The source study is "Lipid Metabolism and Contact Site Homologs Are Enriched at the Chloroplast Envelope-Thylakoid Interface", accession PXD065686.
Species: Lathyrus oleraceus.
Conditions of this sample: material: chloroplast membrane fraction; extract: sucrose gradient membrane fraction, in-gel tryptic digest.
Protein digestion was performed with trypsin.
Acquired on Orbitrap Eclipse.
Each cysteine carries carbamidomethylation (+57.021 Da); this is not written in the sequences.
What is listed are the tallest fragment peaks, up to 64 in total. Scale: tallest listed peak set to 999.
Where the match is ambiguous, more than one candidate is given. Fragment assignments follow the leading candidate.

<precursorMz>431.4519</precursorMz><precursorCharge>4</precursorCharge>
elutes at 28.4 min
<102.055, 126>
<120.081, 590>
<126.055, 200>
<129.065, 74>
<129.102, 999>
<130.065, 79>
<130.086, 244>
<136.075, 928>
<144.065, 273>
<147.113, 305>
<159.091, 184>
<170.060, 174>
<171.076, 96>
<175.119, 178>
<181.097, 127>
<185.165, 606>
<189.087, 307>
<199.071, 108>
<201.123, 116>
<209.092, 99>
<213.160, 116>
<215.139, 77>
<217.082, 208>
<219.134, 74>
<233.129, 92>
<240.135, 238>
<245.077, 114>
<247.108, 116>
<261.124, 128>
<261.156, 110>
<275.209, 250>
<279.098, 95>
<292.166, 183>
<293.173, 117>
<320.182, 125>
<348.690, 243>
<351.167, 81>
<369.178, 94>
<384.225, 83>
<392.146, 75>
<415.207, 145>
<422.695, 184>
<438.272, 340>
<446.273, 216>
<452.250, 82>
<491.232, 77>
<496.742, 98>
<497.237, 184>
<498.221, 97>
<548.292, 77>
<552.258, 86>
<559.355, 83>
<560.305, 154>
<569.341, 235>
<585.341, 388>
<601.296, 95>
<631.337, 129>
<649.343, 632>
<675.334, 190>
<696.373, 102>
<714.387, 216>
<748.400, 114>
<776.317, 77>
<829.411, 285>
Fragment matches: [(102.06, "imm E"), (120.08, "imm F"), (129.10, "y_1-H2O+"), (130.09, "y_1-NH3+"), (136.08, "imm Y"), (147.11, "y_1+"), (189.09, "a_2+"), (199.07, "b_2-H2O+"), (217.08, "b_2+"), (275.21, "y_2+"), (293.17, "y_4++"), (348.69, "y_5-H2O++"), (392.15, "int(DEF)"), (415.21, "y_6++"), (438.27, "y_3+"), (496.74, "y_7++"), (552.26, "y_8-H2O++"), (585.34, "y_4+"), (696.37, "y_5-H2O+"), (714.39, "y_5+"), (829.41, "y_6+")]
Candidate sequences:
  DTQKEEYDEFYKK | 99%
Modified residues: none | Precursor error: +0.0 ppm | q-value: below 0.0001 | Protein: Histidine kinase/HSP90-like ATPase domain-containing protein (KIW84_022757, A0A9D4YFN9) | Position in protein: 353-365